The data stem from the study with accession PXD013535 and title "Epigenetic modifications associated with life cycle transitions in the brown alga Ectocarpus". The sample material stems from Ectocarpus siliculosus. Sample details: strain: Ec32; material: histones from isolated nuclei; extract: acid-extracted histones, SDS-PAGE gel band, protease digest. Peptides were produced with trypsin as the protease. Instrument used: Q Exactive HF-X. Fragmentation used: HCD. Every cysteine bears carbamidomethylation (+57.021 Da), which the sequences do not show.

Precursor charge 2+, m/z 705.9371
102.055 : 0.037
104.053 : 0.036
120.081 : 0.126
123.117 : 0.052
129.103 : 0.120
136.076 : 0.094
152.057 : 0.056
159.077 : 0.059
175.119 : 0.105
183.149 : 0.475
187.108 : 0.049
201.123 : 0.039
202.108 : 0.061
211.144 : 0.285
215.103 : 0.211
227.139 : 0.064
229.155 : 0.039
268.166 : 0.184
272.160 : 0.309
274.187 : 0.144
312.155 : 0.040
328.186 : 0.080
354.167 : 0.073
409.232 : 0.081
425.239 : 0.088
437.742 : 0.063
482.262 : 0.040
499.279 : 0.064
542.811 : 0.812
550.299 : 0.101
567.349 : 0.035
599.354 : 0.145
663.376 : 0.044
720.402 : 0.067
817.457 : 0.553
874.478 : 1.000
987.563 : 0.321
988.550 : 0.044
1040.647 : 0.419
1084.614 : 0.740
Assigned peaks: y1 = 175.119, y10 = 1040.647, b2 = 159.077, b3 = 272.160
Shortlist:
1. SALVPSVLALTLAR	90%
Modifications: none
Chemical formula: C64H115N17O18
Intensity explained: 12%
Bonds covered: 4 of 13
Protein: Uncharacterized protein (Esi_0044_0056, D8LNC6)
Position in protein: 675-688
Species: Ectocarpus siliculosus
Neutral mass: 1409.860 Da
Order not fixed by the main ion series: S1-A2, P5-A13
Probable co-eluting peptide: VDLPLGPGLFEVR/2 at m/z 706.40, with b2 = 215.103, y2 = 274.187, b3 = 328.186, b4 = 425.239, y4 = 550.299, y6 = 720.402, y7 = 817.457, y8 = 874.478, y9 = 987.563, y10 = 1084.614